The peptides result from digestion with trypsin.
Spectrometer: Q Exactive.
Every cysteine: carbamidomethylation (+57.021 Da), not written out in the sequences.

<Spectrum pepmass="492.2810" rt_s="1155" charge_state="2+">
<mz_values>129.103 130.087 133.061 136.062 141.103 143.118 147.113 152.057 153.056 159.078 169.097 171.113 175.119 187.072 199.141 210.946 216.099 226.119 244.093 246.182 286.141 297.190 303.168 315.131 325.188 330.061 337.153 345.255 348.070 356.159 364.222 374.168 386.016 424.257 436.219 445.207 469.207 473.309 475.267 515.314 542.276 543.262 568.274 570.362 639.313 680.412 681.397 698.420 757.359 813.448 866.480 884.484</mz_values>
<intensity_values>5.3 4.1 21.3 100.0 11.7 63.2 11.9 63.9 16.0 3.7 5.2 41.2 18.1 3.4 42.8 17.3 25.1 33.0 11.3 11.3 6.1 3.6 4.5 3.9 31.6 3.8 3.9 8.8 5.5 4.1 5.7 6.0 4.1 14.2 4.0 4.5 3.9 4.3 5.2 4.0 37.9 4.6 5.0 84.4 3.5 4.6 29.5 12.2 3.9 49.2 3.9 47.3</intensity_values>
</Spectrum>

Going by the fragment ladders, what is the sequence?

The 2+ precursor ion, m/z 492.2810, has neutral mass 982.547 Da.

Stepping through the y ions from the C-terminus, beginning from water plus a proton (19.018):
y1 147.113: +128.095 = K
y2 246.182: +99.069 = V
y4 473.309: +227.127 = a gap (could be A + R, or L/I + N, or Q + V, in either order)
y5 570.362: +97.053 = P
y6 698.420: +128.058 = Q
y7 813.448: +115.028 = D
y8 884.484: +71.036 = A
From the last y ion up to MH+: 99.07 = V

Series: b; read from: N-terminus; start: a proton (1.007):
b2 171.113: +170.106 = a gap (could be A + V, or G + L/I, in either order)
b3 286.141: +115.028 = D
b? 639.313: +353.172 = residues left unassigned
Gap from the last b ion to MH+ - H2O: 326.23 = residues left unassigned

Given the precursor mass, the b ion at 639.313 and the y ion at 473.309 break bonds that are 128.06 apart: Q
Given the precursor mass, the b ion at 639.313 and the y ion at 246.182 break bonds that are 99.07 apart: V

VADQPQVVK is the matched peptide, and its calculated mass is 982.545 Da.

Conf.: near certain
Peak assignments:
147.11	y1
246.18	y2
473.31	y4
570.36	y5
698.42	y6
813.45	y7
884.48	y8
171.11	b2
286.14	b3
639.31	b6
129.10	y1-H2O
130.09	y1-NH3
681.40	y6-NH3
866.48	y8-H2O
143.12	a2
159.08	internal-AD-CO
187.07	internal-AD
216.10	internal-DQ-CO
226.12	internal-QP
244.09	internal-DQ
315.13	internal-ADQ
325.19	internal-PQV
424.26	internal-PQVV
469.21	internal-DQPQ